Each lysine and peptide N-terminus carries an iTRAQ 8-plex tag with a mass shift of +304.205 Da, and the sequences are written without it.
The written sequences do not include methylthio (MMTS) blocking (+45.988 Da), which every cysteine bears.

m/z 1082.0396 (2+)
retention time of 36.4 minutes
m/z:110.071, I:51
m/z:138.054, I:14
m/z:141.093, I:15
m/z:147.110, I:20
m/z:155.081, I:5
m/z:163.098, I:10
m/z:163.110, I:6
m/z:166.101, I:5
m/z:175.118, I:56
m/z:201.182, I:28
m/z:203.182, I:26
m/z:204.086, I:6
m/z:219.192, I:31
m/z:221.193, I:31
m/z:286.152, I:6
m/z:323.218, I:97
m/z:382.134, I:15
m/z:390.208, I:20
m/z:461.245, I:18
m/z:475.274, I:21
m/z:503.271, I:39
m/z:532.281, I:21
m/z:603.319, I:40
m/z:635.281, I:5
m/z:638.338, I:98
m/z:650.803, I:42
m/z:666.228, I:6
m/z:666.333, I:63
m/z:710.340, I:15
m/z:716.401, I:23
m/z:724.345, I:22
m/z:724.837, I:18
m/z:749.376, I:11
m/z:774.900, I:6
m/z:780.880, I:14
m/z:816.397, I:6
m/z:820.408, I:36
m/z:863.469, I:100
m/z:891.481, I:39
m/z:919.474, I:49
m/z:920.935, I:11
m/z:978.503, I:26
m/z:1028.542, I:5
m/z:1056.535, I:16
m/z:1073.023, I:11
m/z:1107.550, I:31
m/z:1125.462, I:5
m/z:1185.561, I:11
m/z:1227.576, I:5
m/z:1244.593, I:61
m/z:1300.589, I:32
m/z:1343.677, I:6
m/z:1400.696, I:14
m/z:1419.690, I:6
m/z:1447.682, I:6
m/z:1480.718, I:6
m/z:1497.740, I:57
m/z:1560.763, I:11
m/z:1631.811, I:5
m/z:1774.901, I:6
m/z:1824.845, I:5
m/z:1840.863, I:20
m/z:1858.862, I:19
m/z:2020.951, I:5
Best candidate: Q(-17.03)SYPGVHEDFIAAASQR [moderate]
Explained peaks: y8 at 863.469, a3 at 638.338, b3 at 666.333, y11 at 1244.593, y14 at 1497.740, y1 at 175.118, imm H at 110.071, b6 at 919.474, b9 2+ at 650.803, y6 at 603.319, b2 at 503.271, a6 at 891.481, b5 at 820.408, b9 at 1300.589, y10 at 1107.550, y9 at 978.503, y7 at 716.401, b10 2+ at 724.345, a2 at 475.274, y5 at 532.281, y3 at 390.208, y4 at 461.245, b7 at 1056.535, internal HED at 382.134, b11 2+ at 780.880, y13 at 1400.696, b11 at 1560.763, y14 2+ at 749.376, p-H2O 2+ at 1073.023, b8 at 1185.561, y14-NH3 at 1480.718, y12 at 1343.677, b10 at 1447.682, b12 2+ at 816.397, y2-NH3 at 286.152, internal PG at 155.081, b12 at 1631.811, y11-NH3 at 1227.576, a7 at 1028.542

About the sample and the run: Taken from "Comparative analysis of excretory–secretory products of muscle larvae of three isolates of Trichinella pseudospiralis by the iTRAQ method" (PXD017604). The sample comes from Trichinella pseudospiralis. Sample conditions: material: excretory-secretory products of muscle larvae; time: muscle larva stage; isolates mixed: USA, Australia, Russia (2 channels each). Protease for the digest: trypsin. The mass spectrometer was Q Exactive.